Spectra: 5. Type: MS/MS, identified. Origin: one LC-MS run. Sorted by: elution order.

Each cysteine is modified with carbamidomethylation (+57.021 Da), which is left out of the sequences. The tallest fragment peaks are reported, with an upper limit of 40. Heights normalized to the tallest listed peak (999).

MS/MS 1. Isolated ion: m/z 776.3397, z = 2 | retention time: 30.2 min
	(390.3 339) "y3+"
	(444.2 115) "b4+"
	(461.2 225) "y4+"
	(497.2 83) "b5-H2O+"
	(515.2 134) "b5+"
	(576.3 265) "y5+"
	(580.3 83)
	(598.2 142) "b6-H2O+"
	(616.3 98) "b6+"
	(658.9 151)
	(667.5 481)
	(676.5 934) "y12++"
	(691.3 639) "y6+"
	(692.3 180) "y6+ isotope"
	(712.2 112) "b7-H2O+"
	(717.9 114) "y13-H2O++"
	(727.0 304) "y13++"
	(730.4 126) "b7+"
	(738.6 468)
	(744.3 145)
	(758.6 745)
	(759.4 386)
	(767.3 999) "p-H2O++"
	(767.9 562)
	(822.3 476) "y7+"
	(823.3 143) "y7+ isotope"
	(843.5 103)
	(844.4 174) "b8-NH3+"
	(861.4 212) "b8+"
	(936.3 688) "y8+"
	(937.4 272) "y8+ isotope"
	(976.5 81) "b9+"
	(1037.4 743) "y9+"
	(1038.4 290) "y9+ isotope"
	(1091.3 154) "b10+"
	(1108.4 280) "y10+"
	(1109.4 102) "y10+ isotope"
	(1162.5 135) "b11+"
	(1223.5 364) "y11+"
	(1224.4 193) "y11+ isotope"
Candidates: {"VTQDATNMDDASQR": "near certain, 99%"}

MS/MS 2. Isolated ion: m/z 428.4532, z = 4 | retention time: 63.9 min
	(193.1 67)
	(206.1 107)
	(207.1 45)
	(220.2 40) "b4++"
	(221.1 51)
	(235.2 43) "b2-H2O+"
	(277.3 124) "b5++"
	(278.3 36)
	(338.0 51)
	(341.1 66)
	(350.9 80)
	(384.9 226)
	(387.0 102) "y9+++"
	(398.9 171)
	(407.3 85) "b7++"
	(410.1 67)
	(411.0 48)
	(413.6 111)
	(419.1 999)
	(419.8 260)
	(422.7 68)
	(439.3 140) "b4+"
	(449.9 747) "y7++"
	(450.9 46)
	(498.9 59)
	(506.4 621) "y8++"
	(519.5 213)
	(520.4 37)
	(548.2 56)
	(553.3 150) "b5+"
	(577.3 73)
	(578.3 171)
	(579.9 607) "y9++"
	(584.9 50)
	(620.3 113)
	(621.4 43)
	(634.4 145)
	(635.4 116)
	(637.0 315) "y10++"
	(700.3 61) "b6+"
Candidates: {"HDSVNFICDHPEIK": "very likely, 90%"}

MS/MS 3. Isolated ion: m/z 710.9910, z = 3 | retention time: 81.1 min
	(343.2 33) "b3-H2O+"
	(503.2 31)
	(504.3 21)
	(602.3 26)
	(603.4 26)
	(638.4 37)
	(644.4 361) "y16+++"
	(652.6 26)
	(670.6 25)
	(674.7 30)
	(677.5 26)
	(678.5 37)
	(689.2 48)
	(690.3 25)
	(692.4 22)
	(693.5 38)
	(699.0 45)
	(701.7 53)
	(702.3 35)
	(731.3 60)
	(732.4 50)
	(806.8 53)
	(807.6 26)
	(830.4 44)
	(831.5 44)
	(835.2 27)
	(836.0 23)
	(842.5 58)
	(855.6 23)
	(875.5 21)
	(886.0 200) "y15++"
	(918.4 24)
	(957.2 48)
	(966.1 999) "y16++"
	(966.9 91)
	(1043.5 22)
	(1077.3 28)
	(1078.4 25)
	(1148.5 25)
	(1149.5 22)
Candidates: {"TVCSACLQDYSTLNSHFK": "very likely, 90%"}

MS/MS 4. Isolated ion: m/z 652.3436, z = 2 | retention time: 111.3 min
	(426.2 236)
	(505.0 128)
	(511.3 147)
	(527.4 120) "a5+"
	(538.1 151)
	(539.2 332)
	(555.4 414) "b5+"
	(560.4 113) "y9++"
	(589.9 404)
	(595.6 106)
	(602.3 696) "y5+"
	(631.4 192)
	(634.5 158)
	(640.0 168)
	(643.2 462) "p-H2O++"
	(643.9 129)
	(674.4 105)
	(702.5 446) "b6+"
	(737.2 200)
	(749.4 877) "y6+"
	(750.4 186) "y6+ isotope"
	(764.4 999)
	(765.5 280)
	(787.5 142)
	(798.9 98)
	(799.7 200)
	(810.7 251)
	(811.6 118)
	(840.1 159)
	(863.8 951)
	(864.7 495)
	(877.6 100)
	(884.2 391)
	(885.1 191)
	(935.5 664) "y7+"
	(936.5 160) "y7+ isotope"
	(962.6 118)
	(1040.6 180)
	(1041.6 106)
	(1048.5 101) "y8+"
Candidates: {"LAALWFPDSQR": "near certain, 99%"}

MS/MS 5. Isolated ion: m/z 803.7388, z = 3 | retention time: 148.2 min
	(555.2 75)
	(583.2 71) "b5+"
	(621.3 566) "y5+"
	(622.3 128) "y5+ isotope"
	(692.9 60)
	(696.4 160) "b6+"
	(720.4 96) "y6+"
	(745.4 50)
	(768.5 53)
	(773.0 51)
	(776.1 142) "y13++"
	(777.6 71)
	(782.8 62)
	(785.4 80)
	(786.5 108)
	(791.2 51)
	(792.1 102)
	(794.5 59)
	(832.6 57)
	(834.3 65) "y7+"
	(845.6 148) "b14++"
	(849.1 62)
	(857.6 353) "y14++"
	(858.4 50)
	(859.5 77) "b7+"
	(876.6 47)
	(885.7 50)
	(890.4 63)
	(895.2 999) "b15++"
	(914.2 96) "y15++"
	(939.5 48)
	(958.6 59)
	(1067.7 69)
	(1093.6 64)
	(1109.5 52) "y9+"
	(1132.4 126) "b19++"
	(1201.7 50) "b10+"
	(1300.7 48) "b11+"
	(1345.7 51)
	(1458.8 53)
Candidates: {"LLDQIIYQDVVM(ox)QNVPDDFK": "very likely, 90%"}

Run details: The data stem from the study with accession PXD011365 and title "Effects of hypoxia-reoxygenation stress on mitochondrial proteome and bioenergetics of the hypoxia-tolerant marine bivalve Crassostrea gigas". The analysed material came from Magallana gigas. Sample details: material: gill mitochondria; extract: phosphoprotein-enriched mitochondrial proteins. Cleaved with trypsin. Ion dissociation was performed by CID. Fragment tolerance: 0.5 m/z.